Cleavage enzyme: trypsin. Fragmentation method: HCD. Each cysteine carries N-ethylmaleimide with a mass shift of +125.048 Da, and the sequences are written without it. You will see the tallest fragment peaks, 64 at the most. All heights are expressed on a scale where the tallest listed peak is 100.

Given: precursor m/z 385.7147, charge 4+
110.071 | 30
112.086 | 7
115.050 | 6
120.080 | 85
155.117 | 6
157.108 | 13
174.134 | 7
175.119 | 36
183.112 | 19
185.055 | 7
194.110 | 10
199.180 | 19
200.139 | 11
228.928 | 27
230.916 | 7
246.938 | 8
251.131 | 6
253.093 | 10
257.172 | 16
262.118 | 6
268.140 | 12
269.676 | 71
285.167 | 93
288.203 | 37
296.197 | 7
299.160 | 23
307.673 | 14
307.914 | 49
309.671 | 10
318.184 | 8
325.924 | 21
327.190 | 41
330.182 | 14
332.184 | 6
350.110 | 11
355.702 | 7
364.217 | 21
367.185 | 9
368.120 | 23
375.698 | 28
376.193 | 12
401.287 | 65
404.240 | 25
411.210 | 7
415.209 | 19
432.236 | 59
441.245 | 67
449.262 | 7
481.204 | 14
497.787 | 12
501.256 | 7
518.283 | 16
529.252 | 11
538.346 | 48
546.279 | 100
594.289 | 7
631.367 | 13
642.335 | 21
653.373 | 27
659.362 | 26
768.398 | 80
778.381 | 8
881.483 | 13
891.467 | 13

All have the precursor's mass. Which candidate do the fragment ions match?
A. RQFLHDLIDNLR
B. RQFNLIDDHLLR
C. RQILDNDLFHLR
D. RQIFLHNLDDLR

RQFNLIDDHLLR, choice B.

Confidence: 99%
Peaks accounted for: 175.12 (y(1)); 288.20 (y(2)); 401.29 (y(3)); 538.35 (y(4)); 269.68 (y(4)(2+)); 653.37 (y(5)); 327.19 (y(5)(2+)); 768.40 (y(6)); 881.48 (y(7)); 441.25 (y(7)(2+)); 497.79 (y(8)(2+)); 285.17 (b(2)); 432.24 (b(3)); 546.28 (b(4)); 659.36 (b(5)); 330.18 (b(5)(2+)); 157.11 (y(1)-18); 318.18 (y(5)-18(2+)); 375.70 (y(6)-18(2+)); 376.19 (y(6)-17(2+)); 268.14 (b(2)-17); 415.21 (b(3)-17); 529.25 (b(4)-17); 642.34 (b(5)-17); 257.17 (a(2)); 404.24 (a(3)); 518.28 (a(4)); 631.37 (a(5)); 253.09 (int. DH); 262.12 (int. FN); 368.12 (int. DDH); 481.20 (int. IDDH); 110.07 (immonium H); 112.09 (immonium R-17); 120.08 (immonium F)